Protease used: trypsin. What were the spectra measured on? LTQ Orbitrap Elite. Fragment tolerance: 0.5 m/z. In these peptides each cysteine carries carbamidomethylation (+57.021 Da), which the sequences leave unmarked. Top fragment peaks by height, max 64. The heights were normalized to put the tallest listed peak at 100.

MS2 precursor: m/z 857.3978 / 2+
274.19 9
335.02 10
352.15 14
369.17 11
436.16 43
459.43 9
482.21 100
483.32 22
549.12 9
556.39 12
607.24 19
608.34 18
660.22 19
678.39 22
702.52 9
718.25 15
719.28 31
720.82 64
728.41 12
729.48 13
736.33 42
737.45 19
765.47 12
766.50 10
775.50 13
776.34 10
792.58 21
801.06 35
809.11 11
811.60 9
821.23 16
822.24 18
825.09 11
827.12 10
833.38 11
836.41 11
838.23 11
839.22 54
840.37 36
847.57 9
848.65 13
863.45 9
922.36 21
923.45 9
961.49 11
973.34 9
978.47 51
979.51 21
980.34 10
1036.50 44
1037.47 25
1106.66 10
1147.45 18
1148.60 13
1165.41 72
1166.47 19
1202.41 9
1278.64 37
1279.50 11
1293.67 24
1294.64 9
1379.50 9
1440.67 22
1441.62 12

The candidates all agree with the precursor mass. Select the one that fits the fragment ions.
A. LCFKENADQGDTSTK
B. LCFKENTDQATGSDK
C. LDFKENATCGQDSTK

A, LCFKENADQGDTSTK. Matches (b and y ions) = 21 for A, 12 for B and 3 for C.

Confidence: very high
Annotated peaks: 335.02 [y(3)], 436.16 [y(4)], 736.33 [y(7)], 922.36 [y(9)], 1036.50 [y(10)], 1165.41 [y(11)], 1293.67 [y(12)], 1440.67 [y(13)], 720.82 [y(13)^2], 801.06 [y(14)^2], 274.19 [b(2)], 549.12 [b(4)], 678.39 [b(5)], 792.58 [b(6)], 863.45 [b(7)], 978.47 [b(8)], 1106.66 [b(9)], 1278.64 [b(11)], 1379.50 [b(12)], 833.38 [y(8)-18], 1147.45 [y(11)-18], 660.22 [b(5)-18], 961.49 [b(8)-17], 848.65 [precursor-18^2], 737.45 [y(7) iso1], 923.45 [y(9) iso1], 979.51 [b(8) iso1], 1037.47 [y(10) iso1], 1148.60 [y(11)-18 iso1], 1166.47 [y(11) iso1], 1279.50 [b(11) iso1], 1294.64 [y(12) iso1], 1441.62 [y(13) iso1]